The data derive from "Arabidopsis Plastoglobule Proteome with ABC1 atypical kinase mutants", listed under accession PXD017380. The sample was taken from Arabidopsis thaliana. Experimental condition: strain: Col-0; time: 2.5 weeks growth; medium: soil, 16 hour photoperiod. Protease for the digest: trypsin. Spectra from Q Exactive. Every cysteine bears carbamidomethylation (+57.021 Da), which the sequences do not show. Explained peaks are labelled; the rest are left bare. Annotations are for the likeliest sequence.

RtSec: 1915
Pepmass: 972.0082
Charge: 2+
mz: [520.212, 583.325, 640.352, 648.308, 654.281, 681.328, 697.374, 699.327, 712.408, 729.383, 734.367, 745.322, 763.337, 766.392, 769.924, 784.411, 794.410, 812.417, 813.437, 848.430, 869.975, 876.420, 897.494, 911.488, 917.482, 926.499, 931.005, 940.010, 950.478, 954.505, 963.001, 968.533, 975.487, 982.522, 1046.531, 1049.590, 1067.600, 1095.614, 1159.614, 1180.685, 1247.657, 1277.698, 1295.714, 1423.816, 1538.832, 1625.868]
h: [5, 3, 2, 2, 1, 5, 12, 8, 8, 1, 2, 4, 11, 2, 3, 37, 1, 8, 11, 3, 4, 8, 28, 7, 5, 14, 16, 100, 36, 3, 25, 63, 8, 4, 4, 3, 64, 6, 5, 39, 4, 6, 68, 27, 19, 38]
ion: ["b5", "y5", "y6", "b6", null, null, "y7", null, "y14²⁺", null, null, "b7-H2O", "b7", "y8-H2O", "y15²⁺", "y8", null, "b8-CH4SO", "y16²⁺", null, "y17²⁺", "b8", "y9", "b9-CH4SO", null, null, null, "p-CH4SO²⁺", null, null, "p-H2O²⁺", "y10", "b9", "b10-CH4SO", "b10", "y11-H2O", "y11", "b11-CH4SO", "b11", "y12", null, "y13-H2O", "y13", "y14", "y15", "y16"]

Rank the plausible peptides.
M[Oxidation]GLSDKDIVALSGGHTLGR
Certainty: secure, 99%

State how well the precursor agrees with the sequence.
That is an error of +3.9 ppm, since the calculated m/z is 972.0044.

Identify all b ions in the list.
b5, b6, b7, b8, b9, b10 and b11.

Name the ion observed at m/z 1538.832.
The peak at m/z 1538.832 belongs to y15, i.e. the last 15 residues (DKDIVALSGGHTLGR), charge 1+.